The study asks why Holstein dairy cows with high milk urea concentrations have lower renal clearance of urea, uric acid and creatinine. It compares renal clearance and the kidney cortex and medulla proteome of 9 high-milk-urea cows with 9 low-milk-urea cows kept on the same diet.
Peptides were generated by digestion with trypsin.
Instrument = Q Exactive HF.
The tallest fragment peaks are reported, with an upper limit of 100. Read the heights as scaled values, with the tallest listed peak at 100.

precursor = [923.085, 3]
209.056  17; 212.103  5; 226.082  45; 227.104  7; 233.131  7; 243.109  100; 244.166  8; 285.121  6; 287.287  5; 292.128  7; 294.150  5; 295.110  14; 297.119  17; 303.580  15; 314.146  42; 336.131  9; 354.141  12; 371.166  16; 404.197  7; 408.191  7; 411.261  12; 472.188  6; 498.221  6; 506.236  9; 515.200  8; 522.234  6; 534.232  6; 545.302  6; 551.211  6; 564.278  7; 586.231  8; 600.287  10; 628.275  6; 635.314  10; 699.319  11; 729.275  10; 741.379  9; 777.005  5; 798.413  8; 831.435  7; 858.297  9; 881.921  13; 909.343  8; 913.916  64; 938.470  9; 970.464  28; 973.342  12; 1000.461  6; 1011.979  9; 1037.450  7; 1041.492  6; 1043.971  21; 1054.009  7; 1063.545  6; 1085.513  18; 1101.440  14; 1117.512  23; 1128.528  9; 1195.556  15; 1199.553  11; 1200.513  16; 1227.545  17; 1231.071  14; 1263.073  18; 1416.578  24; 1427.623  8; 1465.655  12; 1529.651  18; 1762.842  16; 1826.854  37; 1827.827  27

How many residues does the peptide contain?
The peptide has 23 residues.

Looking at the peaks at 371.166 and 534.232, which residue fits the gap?
The two peaks differ by 163.066; this matches tyrosine (Y), residue mass 163.063.

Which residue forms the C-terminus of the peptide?
K, that is, lysine.

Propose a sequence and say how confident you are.
NQAGYFM[Oxidation]LPTVITDVKDESC[Propionamide]C[Propionamide]M[Oxidation]K (confident)

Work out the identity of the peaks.
243.11 b2
913.92 y15 2+
226.08 b2-NH3
314.15 b3
1826.85 y15
970.46 y16 2+
1416.58 y11
1117.51 y18 2+
1043.97 y17 2+
1529.65 y12
1263.07 y21 2+
1085.51 y18-CH4SO 2+
297.12 b3-NH3
1227.55 y20 2+
371.17 b4
1762.84 y15-CH4SO
1200.51 y9
1195.56 y20-CH4SO 2+
1101.44 y8
1231.07 y21-CH4SO 2+
295.11 internal FM[Oxidation]
881.92 y15-CH4SO 2+
354.14 b4-NH3
973.34 y7
411.26 internal LPTV
729.28 y5
938.47 y16-CH4SO 2+
506.24 a5
1011.98 y17-CH4SO 2+
909.34 y7-CH4SO
515.20 internal GYFM[Oxidation]
292.13 internal AGY
404.20 y3-CH4SO
534.23 b5
294.15 y2